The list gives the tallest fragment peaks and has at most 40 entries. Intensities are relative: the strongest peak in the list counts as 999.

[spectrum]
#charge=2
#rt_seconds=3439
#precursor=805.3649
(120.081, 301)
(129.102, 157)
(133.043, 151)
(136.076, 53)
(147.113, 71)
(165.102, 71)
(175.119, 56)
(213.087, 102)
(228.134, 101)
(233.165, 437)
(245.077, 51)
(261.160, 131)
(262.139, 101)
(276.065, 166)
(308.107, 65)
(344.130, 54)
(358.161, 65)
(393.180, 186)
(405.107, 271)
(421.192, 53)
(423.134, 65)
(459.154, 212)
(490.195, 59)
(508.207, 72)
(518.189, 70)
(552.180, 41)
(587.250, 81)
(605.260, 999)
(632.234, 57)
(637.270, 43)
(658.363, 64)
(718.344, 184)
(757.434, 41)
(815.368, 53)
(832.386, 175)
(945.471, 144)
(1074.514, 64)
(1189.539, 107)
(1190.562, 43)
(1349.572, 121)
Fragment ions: 120.081 -> imm(F); 129.102 -> y1-H2O; 133.043 -> imm(C(cam)); 147.113 -> y1; 213.087 -> PD internal; 228.134 -> IN internal; 233.165 -> a2; 245.077 -> DE internal; 261.160 -> b2; 262.139 -> y2; 276.065 -> C(+57.02)D internal; 308.107 -> FC(+57.02) internal; 344.130 -> PDM internal; 358.161 -> DEI internal; 393.180 -> y3; 405.107 -> C(+57.02)DE internal; 421.192 -> b3; 423.134 -> FC(+57.02)D internal; 459.154 -> PDMD internal; 490.195 -> y4-H2O; 508.207 -> y4; 518.189 -> C(+57.02)DEI internal; 587.250 -> y5-H2O; 605.260 -> y5; 718.344 -> y6; 815.368 -> y7-NH3; 832.386 -> y7; 945.471 -> y8; 1074.514 -> y9; 1189.539 -> y10; 1349.572 -> y11
First choice: LFC(+57.02)DEINLPDMDK
Estimated confidence: firm, 99%
Other possibilities: nothing close
PTMs: carbamidomethylation on C3
Molecular formula: C69H108N16O24S2
Theoretical neutral mass: 1608.7164 Da
Precursor error: -0.7 ppm
Share of listed intensity explained: 91%
Cleavages seen: 11 of 12
From protein: Cytoplasmic dynein 1 heavy chain 1 (DYNC1H1, Q14204)
Protein positions: 2661-2673
Taxon: Homo sapiens
Order not shown by the fragments: L1-F2

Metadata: Sample from Homo sapiens. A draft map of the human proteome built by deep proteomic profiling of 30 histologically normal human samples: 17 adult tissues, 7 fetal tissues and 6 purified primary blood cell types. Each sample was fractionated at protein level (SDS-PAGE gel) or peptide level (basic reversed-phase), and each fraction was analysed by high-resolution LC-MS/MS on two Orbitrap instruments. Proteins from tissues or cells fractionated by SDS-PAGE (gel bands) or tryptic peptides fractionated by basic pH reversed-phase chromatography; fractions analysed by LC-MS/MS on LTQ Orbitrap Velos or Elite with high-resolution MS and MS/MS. Tandem mass spectra were obtained by HCD.